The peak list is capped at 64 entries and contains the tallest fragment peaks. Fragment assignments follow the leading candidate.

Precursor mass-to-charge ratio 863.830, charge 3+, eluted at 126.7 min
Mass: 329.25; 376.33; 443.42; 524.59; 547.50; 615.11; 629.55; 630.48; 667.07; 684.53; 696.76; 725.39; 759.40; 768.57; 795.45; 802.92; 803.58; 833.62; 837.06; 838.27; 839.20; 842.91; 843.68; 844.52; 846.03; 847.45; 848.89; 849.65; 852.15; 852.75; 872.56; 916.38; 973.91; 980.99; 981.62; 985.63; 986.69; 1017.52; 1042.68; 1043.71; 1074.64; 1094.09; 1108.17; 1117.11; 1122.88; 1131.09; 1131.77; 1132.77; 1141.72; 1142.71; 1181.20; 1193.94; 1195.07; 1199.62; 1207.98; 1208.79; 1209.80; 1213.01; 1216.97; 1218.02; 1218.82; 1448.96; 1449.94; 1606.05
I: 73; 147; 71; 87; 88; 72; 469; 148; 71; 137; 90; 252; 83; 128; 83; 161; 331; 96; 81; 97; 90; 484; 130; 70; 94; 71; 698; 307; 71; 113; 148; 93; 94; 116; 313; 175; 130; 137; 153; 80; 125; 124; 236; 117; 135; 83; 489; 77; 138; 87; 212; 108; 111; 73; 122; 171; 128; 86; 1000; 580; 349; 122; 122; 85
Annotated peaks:
mz,ion
376.33,y1
629.55,y4
615.11,y9++
696.76,y10++
1448.96,y11
725.39,y11++
802.92,y13++
916.38,y15++
973.91,y16++
1017.52,y17++
1131.09,y19++
329.25,b1
443.42,b2
759.40,b5
872.56,b6
985.63,b7
1042.68,b8
1141.72,b9
980.99,b16++
768.57,y5-NH3
630.48,y4 13C
986.69,b7 13C
1043.71,b8 13C
1142.71,b9 13C
1449.94,y11 13C
Best candidate: [TMT6plex]-VNNSS[Formyl]LIGVGYTQTLRPGVK[TMT6plex]
P(correct): 0.60
Alternatives: [TMT6plex]-VNNS[Formyl]SLIGVGYTQTLRPGVK[TMT6plex], 0.30
Protein match: Non-selective voltage-gated ion channel VDAC2 (VDAC2, P45880)
Measured neutral mass: 2588.468 Da

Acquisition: This sample is of Homo sapiens origin. Sample details: run type: fraction series; strain: Jurkat; material: cells; health: T-cell acute lymphoblastic leukemia cell line; time: 4 hours; tmt channels: vehicle (DMSO) x3, ALV1 1 µM, ALV2 1 µM; fraction: 16. Proteins were digested with trypsin. Measured on Orbitrap Fusion Lumos (CID). MS2 resolution: low (0.5 m/z tolerance).